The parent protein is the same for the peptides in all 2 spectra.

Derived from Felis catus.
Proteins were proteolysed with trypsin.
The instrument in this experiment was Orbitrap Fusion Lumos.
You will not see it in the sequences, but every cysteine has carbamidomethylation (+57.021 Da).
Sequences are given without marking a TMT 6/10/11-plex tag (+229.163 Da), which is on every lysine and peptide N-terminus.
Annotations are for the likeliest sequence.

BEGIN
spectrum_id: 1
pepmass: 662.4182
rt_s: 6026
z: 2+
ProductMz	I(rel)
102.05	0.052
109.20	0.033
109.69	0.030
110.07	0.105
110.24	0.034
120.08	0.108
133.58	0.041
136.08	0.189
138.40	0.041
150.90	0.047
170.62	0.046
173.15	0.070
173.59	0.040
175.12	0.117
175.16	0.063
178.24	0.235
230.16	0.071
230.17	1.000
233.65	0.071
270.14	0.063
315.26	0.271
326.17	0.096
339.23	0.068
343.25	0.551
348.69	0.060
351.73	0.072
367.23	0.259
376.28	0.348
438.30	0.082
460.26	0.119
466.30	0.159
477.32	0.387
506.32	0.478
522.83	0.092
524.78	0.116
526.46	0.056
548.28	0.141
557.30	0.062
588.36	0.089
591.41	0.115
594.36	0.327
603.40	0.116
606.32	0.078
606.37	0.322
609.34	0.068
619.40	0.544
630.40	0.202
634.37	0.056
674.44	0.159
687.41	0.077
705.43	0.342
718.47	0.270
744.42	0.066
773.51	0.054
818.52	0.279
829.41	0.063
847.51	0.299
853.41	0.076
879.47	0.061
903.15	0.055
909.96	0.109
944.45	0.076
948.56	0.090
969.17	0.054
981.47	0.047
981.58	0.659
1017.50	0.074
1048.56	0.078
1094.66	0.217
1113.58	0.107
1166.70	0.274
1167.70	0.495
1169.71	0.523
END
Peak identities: 102.05 imm. E; 136.08 imm. Y; 230.17 intact tag; 315.26 a1+; 343.25 b1+; 376.28 y1+; 477.32 y2+; 506.32 b2+; 588.36 y3-H2O+; 591.41 a3+; 606.37 y3+; 619.40 b3+; 705.43 y4+; 718.47 b4+; 818.52 y5+; 847.51 b5+; 948.56 b6+; 981.58 y6+
Hits:
#1 LYLVETK: 99%

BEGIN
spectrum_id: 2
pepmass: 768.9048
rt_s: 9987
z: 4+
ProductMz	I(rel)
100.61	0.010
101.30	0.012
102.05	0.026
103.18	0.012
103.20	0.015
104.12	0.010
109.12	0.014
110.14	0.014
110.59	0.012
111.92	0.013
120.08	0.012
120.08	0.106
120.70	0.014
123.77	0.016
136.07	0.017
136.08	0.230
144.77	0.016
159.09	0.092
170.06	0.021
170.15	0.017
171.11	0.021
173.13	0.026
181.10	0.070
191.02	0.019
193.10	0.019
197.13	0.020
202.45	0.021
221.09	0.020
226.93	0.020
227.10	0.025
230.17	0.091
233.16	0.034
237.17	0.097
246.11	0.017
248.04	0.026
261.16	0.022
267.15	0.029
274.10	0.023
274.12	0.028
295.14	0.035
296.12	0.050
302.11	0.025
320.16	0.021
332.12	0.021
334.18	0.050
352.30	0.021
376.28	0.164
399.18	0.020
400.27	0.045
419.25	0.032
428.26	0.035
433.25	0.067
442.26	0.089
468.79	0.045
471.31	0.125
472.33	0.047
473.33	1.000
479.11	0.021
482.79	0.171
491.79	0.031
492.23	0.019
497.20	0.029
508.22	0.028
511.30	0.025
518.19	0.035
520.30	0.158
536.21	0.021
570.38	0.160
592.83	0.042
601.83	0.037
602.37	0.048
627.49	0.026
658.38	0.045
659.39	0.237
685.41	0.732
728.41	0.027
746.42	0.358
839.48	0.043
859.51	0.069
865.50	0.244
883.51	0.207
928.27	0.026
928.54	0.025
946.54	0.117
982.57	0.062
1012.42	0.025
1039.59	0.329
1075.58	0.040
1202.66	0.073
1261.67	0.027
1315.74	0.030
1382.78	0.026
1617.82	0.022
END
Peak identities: 102.05 imm. E; 120.08 imm. F; 136.08 imm. Y; 159.09 imm. W; 171.11 internal AV; 193.10 internal GY-CO; 221.09 internal GY; 227.10 internal EP; 230.17 intact tag; 233.16 internal LF-CO; 237.17 y2++; 261.16 internal LF; 267.15 internal FF-CO; 274.10 internal SGE; 274.12 internal DW-CO; 295.14 internal FF; 302.11 internal DW; 320.16 internal VGY; 334.18 internal GYL; 376.28 y1+; 400.27 b2+; 471.31 b3+; 473.33 y2+; 497.20 internal FFSD; 518.19 internal SDWE; 536.21 internal FSDW; 570.38 b4+; 602.37 y3+; 659.39 y4+; 685.41 b5+; 728.41 y5-H2O+; 746.42 y5+; 859.51 y6+; 865.50 b7-H2O+; 883.51 b7+; 946.54 y7+; 982.57 b8+; 1039.59 b9+; 1075.58 y8+; 1202.66 b10+; 1261.67 y9+; 1315.74 b11+
Hits:
#1 GIAVDPTVGYLFFSDWESLSGEPK: 99%

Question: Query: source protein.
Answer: EGF-like domain-containing protein (LRP2, A0ABI8A380).